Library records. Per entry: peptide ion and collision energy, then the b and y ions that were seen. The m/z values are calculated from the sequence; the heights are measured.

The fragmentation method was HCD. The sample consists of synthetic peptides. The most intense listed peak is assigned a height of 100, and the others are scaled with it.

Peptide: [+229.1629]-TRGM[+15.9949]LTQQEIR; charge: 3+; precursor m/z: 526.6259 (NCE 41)
175.119	78	y_1
244.163	10	b_2(2+)
272.674	4	b_3(2+)
288.203	100	y_2
331.218	5	b_1
346.192	3	b_4(2+)
402.734	1	b_5(2+)
417.246	10	y_3
444.251	2	y_7(2+)
453.257	4	b_6(2+)
487.319	1	b_2
517.287	9	b_7(2+)
544.340	2	b_3
545.304	25	y_4
581.316	7	b_8(2+)
624.330	1	y_10(2+)
645.837	4	b_9(2+)
673.363	45	y_5
702.379	1	b_10(2+)
774.410	28	y_6
887.495	9	y_7
1033.566	1	b_7

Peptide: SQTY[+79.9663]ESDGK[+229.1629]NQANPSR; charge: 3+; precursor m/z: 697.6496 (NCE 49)
175.119	100	y_1
216.098	84	b_2
237.127	3	y_4(2+)
262.151	16	y_2
317.146	9	b_3
359.204	77	y_3
473.247	32	y_4
544.284	26	y_5
600.836	25	y_9(2+)
672.342	14	y_6
701.865	7	y_11(2+)
786.385	12	y_7

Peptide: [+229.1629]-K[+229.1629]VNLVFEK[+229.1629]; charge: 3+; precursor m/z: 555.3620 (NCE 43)
294.218	21	b_1(2+)
343.752	16	b_2(2+)
376.276	32	y_1
400.773	100	b_3(2+)
457.315	26	b_4(2+)
505.318	20	y_2
506.850	14	b_5(2+)
580.384	2	b_6(2+)
587.428	14	b_1
644.905	1	b_7(2+)
652.387	35	y_3
686.497	4	b_2
751.455	12	y_4
800.539	22	b_3
864.539	4	y_5
913.624	8	b_4
978.582	4	y_6
1012.692	3	b_5
1077.651	4	y_7

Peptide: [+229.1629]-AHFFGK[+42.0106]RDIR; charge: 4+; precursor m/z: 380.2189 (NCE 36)
175.119	24	y_1
219.637	15	b_2(2+)
288.203	100	y_2
293.171	2	b_3(2+)
301.207	67	b_1
366.705	1	b_4(2+)
393.733	15	y_6(2+)
395.216	1	b_5(2+)
403.230	5	y_3
406.556	2	y_9(3+)
410.891	1	b_8(3+)
438.266	58	b_2
467.267	22	y_7(2+)
540.801	11	y_8(2+)
585.335	4	b_3
732.403	1	b_4

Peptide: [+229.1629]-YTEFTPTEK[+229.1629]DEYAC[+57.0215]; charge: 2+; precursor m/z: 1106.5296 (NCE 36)
179.048	18	y_1
250.086	8	y_2
393.234	86	b_1
494.281	35	b_2
623.324	100	b_3
770.392	81	b_4
778.424	23	b_9(2+)
835.938	98	b_10(2+)
871.440	66	b_5
900.459	56	b_11(2+)
968.493	34	b_6
981.990	40	b_12(2+)
1014.476	24	y_6
1017.509	35	b_13(2+)
1143.519	10	y_7
1198.583	7	b_8
1341.619	37	y_9

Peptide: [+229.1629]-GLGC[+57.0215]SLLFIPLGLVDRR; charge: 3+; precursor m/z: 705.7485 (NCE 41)
166.114	32	y_2(2+)
175.119	42	y_1
287.192	5	b_1
331.220	28	y_2
358.214	4	y_6(2+)
400.276	8	b_2
414.756	3	y_7(2+)
446.247	1	y_3
457.297	9	b_3
463.283	27	y_8(2+)
519.825	3	y_9(2+)
545.315	1	y_4
617.328	17	b_4
704.360	74	b_5
715.421	4	y_6
817.444	100	b_6
828.505	3	y_7
925.558	16	y_8
930.528	67	b_7
1038.642	2	y_9
1077.596	23	b_8
1185.710	2	y_10
1190.681	3	b_9

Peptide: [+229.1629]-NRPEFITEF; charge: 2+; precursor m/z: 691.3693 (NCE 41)
166.086	33	y_1
344.213	9	b_1
363.708	100	b_4(2+)
437.243	45	b_5(2+)
493.785	15	b_6(2+)
500.314	22	b_2
544.309	18	b_7(2+)
608.830	13	b_8(2+)
726.410	39	b_4
873.478	32	b_5
986.562	9	b_6
1087.610	5	b_7

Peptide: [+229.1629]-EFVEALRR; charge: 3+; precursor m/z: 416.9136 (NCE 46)
166.114	1	y_2(2+)
175.119	80	y_1
258.174	9	y_4(2+)
322.696	1	y_5(2+)
331.220	42	y_2
359.213	100	b_1
372.230	2	y_6(2+)
445.764	2	y_7(2+)
506.281	48	b_2
515.341	1	y_4
605.350	9	b_3
644.384	2	y_5
734.392	9	b_4
743.452	1	y_6

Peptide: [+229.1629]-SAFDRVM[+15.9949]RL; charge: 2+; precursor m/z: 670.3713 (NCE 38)
288.203	13	y_2
317.202	13	b_1
345.708	2	y_5(2+)
388.239	11	b_2
403.722	6	b_5(2+)
512.274	6	y_8(2+)
526.773	4	b_7(2+)
534.307	4	y_4
535.308	11	b_3
604.824	51	b_8(2+)
650.335	100	b_4
690.408	13	y_5
806.436	8	b_5
905.504	4	b_6

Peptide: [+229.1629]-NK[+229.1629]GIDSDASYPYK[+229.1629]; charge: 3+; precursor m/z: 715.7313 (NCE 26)
318.700	20	y_3(2+)
351.239	5	b_2(2+)
376.276	18	y_1
400.231	7	y_4(2+)
436.292	11	b_4(2+)
493.805	100	b_5(2+)
537.321	4	b_6(2+)
539.339	12	y_2
594.835	74	b_7(2+)
630.353	20	b_8(2+)
636.392	94	y_3
673.869	45	b_9(2+)
755.401	65	b_10(2+)
799.455	12	y_4
886.487	7	y_5
957.524	18	y_6
1159.583	16	y_8